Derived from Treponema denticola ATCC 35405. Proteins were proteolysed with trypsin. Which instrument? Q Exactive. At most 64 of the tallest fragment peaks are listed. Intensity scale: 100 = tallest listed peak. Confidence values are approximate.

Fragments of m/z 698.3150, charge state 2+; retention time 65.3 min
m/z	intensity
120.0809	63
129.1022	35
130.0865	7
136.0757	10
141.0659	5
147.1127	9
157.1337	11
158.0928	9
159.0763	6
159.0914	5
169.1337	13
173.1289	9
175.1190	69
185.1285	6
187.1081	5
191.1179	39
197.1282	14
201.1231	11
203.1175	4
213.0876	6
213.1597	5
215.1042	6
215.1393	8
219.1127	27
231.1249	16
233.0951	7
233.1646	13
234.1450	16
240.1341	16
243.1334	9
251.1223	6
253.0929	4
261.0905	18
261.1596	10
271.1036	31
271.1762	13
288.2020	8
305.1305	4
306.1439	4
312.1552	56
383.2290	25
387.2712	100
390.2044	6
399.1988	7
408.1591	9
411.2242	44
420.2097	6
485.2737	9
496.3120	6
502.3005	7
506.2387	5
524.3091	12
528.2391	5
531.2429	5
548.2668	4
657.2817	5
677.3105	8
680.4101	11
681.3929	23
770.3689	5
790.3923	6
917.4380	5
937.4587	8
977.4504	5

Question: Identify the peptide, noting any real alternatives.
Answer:
1. AFMEFLEEKHD, 99%

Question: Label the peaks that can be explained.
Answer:
- y_2+, 271.1036
- y_3+, 399.1988
- y_4+, 528.2391
- y_5+, 657.2817
- y_6+, 770.3689
- y_7+, 917.4380
- b_2+, 219.1127
- y_2-H2O+, 253.0929
- a_2+, 191.1179
- internal EFL, 390.2044
- internal FME, 408.1591
- immonium F, 120.0809

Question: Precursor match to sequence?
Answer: With a calculated m/z of 698.3161, the error comes to -1.6 ppm.